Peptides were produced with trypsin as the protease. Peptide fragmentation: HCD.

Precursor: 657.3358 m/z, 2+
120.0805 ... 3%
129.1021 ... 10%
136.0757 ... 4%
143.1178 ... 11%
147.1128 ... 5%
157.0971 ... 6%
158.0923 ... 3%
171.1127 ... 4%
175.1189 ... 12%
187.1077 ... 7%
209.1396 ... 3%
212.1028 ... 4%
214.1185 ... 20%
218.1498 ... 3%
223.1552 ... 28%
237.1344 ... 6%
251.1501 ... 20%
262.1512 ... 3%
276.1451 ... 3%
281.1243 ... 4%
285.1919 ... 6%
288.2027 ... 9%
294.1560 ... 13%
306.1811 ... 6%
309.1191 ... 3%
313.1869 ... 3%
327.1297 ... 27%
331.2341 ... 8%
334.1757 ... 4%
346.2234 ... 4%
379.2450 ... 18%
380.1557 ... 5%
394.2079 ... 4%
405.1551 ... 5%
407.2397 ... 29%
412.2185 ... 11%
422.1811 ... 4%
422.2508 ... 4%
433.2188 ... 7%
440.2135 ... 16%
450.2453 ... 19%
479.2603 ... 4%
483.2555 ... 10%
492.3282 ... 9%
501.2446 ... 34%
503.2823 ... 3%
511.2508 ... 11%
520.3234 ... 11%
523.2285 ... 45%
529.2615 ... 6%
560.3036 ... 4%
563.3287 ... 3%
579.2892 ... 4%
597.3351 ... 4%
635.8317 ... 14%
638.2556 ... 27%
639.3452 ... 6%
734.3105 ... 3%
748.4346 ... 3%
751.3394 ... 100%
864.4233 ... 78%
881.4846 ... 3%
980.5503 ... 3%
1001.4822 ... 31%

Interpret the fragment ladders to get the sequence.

With a charge of 2+, the precursor at m/z 657.3358 amounts to 1312.657 Da as a neutral molecule.

y series, reading in from the C-terminus, initial value water plus a proton (19.018):
y1 175.1189: +156.1011 = R
y2 262.1512: +87.0323 = S
y3 422.1811: +160.0299 = C(+57.02)
y4 523.2285: +101.0474 = T
y5 638.2556: +115.0271 = D
y6 751.3394: +113.0838 = L/I
y7 864.4233: +113.0839 = L/I
y8 1001.4822: +137.0589 = H
Intact peptide (MH+) less the final y ion: 312.18 = an unread stretch

b-ion ladder, read starting at the N-terminus, from a single proton (1.007):
b 157.0971: +156.0898 = possibly R, or G + V (order not shown)
b 214.1185: +57.0214 = G
b 313.1869: +99.0684 = V
b 450.2453: +137.0584 = H
b 563.3287: +113.0834 = L/I

Combined: <gap 156.0898>GVHLLDTC[Carbamidomethyl]SR. These steps give only the mass of each gap. L = Leu or Ile.

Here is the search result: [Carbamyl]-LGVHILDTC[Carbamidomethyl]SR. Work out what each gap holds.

156.0898 = [Carbamyl]-L (calculated 156.090)
The whole peptide comes to 1312.656 Da, against 1312.657 measured.

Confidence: high
Interpreted peaks: 129.1021 [a1]; 157.0971 [b1]; 158.0923 [y1-17]; 175.1189 [y1]; 209.1396 [internal VH-28]; 214.1185 [b2]; 223.1552 [internal HI-28]; 237.1344 [internal VH]; 251.1501 [internal HI]; 262.1512 [y2]; 285.1919 [a3]; 294.1560 [internal GVH]; 313.1869 [b3]; 405.1551 [y3-17]; 407.2397 [internal GVHI]; 422.1811 [y3]; 422.2508 [a4]; 450.2453 [b4]; 479.2603 [internal HILD]; 501.2446 [y8^2+]; 523.2285 [y4]; 563.3287 [b5]; 579.2892 [y10^2+]; 638.2556 [y5]; 734.3105 [y6-17]; 751.3394 [y6]; 864.4233 [y7]; 1001.4822 [y8]